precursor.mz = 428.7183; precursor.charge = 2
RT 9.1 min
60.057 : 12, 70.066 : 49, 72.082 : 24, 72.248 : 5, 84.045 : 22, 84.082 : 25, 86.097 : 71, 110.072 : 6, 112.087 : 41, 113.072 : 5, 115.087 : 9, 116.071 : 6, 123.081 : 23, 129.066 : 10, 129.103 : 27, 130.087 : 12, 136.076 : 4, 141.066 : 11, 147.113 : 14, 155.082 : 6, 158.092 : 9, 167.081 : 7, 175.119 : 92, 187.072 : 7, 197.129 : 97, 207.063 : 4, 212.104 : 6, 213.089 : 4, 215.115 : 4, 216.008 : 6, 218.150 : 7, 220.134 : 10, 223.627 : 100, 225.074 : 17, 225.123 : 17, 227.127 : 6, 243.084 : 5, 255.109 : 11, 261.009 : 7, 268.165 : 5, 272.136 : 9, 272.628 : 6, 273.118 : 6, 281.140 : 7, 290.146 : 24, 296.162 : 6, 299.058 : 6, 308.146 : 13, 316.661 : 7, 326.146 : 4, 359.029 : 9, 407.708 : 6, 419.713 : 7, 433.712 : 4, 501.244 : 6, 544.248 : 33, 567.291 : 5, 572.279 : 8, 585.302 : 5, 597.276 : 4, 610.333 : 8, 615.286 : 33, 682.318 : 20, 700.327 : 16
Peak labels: 84.045 -> a1; 86.097 -> imm. L/I; 112.087 -> imm. R-NH3; 158.092 -> y1-NH3; 175.119 -> y1; 187.072 -> internal AD; 197.129 -> a2; 225.123 -> b2; 268.165 -> a3; 272.136 -> y2-H2O; 272.628 -> y4-NH3^2; 273.118 -> y2-NH3; 281.140 -> y4^2; 290.146 -> y2; 296.162 -> b3; 308.146 -> y5-NH3^2; 316.661 -> y5^2; 419.713 -> parent-H2O^2; 544.248 -> y4-NH3; 567.291 -> b5; 615.286 -> y5-NH3; 682.318 -> b6
Proposed peptide: (pyro)-QLADRDR, 0.90
Formula: C34H57N13O13
Theoretical neutral mass: 855.4199 Da
Cleavages seen: 4 of 6
Protein match: Putative Outer membrane protein, OmpA/MotB family (NITMOv2_0198, A0A0K2G6R5)
Protein's organism: Nitrospira moscoviensis
Observed mass: 855.422 Da
Order taken from the database: Q1-L2, D4-R5

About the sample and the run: The sample was sourced from Nitrospira moscoviensis. The sample: strain: M-1; genome: NZ_CP011801.1; material: cells; medium: NOB mineral salts medium with nitrite; setting: membrane bioreactor, steady state; extract: membrane protein fraction (DDM solubilised). The protease used was trypsin. MS/MS acquired on Q Exactive.